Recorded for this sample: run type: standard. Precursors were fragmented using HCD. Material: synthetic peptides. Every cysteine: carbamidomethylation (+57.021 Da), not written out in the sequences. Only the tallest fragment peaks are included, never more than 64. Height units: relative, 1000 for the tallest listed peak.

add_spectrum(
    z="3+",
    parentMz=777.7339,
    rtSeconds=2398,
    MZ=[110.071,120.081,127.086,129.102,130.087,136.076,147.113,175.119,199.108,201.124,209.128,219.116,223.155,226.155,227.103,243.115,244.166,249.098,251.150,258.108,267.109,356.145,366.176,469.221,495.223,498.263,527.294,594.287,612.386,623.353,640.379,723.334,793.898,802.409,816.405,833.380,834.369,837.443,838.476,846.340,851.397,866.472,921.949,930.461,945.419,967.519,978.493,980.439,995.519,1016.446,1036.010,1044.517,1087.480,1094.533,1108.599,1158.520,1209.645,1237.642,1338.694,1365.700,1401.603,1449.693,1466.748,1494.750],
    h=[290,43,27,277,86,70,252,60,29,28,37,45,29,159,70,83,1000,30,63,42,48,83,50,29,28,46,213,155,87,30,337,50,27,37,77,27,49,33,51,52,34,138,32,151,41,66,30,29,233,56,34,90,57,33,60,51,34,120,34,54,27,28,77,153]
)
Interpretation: RLAGELPEELEQEHLDLDPK, 99%
PTMs: none; Elemental formula: C101H163N27O36; Calculated mass: 2330.1754 Da; Bond coverage: 12 of 19; Observed mass: 2330.180 Da; Stretches of unproven order: R1-E5, P7-E8, L15-D16, L17-D18
Ions assigned:
mz,ion
110.07,immonium H
127.09,b2-NH3^2
129.10,y1-H2O
130.09,y1-NH3
147.11,y1
199.11,internal-PE-CO
223.16,internal-HL-CO
226.16,y2-H2O
227.10,internal-PE
244.17,y2
249.10,internal-EH-H2O
251.15,internal-HL
258.11,internal-EQ
267.11,internal-EH
356.15,internal-PEE
366.18,internal-HLD
495.22,internal-EHLD
498.26,b9^2
527.29,b5
612.39,a6
623.35,b6-NH3
640.38,b6
816.41,b14^2
837.44,y7
838.48,a8
866.47,b8
921.95,b16-NH3^2
930.46,b16^2
967.52,a9
978.49,b9-NH3
995.52,b9
1036.01,b18-NH3^2
1044.52,b18^2
1108.60,b10
1209.65,a11
1237.64,b11
1365.70,b12
1466.75,a13
1494.75,b13